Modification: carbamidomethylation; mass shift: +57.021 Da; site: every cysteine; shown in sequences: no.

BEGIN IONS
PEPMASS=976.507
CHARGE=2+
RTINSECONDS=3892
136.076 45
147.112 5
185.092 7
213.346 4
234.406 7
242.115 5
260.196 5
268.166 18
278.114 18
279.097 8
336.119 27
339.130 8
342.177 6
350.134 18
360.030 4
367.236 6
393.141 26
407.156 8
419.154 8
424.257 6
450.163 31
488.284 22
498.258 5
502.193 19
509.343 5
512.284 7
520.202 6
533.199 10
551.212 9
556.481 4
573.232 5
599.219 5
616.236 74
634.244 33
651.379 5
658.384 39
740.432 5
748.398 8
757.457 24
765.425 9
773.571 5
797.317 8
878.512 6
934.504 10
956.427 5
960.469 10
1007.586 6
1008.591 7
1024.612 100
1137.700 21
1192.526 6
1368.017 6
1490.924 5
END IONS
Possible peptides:
* [Carbamyl]-AYDGTTYLPGIVGLNNIK, probability 99%
Formula: C88H138N22O28; Theoretical neutral mass: 1951.0051 Da; Share of listed intensity explained: 64%; Backbone bonds with an ion: 11 of 17; Source protein: Ubiquitin carboxyl-terminal hydrolase 39 (USP39, Q53GS9); Location: 214-231; Organism: Homo sapiens
Peak labels: [(1024.612, "y10"), (136.076, "Imm-Y"), (658.384, "y6"), (634.244, "b6-H2O"), (450.163, "b4"), (336.119, "int(YDG)"), (393.141, "b3"), (757.457, "y7"), (488.284, "y4"), (1137.700, "y11"), (268.166, "int(LPG)"), (278.114, "b2"), (533.199, "b5-H2O"), (551.212, "b5"), (279.097, "int(YD)"), (797.317, "b7-H2O"), (1008.591, "y10-NH3 13C"), (1007.586, "y10-NH3"), (367.236, "int(PGIV)"), (424.257, "int(PGIVG)"), (342.177, "int(LNN)"), (147.112, "y1"), (740.432, "y7-NH3"), (260.196, "y2")]

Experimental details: Sample organism: Homo sapiens. Digestion of the proteins employed trypsin. Peptide fragmentation: HCD.